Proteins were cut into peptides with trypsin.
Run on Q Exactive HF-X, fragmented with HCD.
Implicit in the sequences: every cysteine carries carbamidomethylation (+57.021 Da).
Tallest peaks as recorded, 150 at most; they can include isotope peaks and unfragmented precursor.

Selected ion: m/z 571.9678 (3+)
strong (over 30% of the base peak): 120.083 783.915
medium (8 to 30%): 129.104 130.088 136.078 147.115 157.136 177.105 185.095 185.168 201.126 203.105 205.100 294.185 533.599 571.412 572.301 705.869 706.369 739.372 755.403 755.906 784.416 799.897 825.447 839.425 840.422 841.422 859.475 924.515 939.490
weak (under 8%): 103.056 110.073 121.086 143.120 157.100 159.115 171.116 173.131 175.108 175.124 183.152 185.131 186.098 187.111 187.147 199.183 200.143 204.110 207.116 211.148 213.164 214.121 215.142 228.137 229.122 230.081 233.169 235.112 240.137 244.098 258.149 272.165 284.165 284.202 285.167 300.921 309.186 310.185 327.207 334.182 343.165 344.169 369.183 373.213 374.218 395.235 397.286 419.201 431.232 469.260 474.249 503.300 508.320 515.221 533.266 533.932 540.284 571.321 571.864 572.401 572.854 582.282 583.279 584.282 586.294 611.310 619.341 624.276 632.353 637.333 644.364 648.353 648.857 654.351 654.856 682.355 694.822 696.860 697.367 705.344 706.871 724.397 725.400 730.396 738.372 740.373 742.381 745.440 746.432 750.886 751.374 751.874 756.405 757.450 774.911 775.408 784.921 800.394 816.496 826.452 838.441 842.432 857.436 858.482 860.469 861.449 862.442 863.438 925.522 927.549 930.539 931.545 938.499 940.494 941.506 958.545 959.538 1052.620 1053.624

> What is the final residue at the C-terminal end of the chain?
Residue: lysine (K).

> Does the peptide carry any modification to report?
None.

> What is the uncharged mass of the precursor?
1712.882 Da, from (m/z − 1.00728) × 3.

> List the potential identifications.
FGVDNEKVTSELTFK
ID confidence: 0.99

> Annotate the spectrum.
{"120.083": "imm F", "121.086": "imm F isotope", "129.104": "y1-18", "130.088": "y1-17", "147.115": "y1", "177.105": "a2", "205.100": "b2", "294.185": "y2", "395.235": "y3", "419.201": "b4", "508.320": "y4", "648.353": "y11^2+", "648.857": "y11^2+ isotope", "696.860": "y12-18^2+", "697.367": "y12-18^2+ isotope", "705.869": "y12^2+", "706.369": "y12^2+ isotope", "706.871": "y12^2+ 2nd isotope", "724.397": "y6", "725.400": "y6 isotope", "755.403": "y13^2+", "755.906": "y13^2+ isotope", "756.405": "y13^2+ 2nd isotope", "774.911": "y14-18^2+", "775.408": "y14-17^2+", "783.915": "y14^2+", "784.416": "y14^2+ isotope", "784.921": "y14^2+ 2nd isotope", "825.447": "y7", "826.452": "y7 isotope", "924.515": "y8", "925.522": "y8 isotope", "1052.620": "y9", "1053.624": "y9 isotope"}

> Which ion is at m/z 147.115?
m/z 147.115 corresponds to y1, i.e. the last residue (K), charge 1+.

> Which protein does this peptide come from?
Acyl carrier protein (acpP, A0AAW8RDB5, Carnobacterium divergens), residues 23 to 37.